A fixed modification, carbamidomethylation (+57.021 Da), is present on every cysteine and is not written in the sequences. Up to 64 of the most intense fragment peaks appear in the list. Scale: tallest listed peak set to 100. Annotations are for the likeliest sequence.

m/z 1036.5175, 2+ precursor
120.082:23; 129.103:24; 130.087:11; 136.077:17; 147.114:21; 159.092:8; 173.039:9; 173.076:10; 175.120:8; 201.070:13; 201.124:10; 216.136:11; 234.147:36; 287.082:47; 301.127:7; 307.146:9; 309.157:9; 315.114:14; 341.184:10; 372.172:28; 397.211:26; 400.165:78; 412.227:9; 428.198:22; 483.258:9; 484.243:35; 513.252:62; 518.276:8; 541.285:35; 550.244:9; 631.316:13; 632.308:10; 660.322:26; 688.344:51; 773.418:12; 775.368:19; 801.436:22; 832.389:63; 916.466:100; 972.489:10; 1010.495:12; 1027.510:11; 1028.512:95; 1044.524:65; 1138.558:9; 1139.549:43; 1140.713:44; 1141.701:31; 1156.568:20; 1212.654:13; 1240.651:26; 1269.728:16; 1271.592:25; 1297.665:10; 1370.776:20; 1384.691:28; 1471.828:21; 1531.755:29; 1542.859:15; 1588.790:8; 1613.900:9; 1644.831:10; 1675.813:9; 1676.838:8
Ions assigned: no assignments
Best hit: unknown

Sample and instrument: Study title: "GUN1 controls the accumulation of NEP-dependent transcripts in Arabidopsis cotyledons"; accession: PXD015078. Sampled organism(s): Arabidopsis thaliana. Conditions of this sample: strain: Col-0; genotype: wild type; material: seedlings (cotyledons); treatment: lincomycin; time: 6 days after sowing; extract: soluble protein fraction. Protease: trypsin. The spectra were recorded on Q Exactive.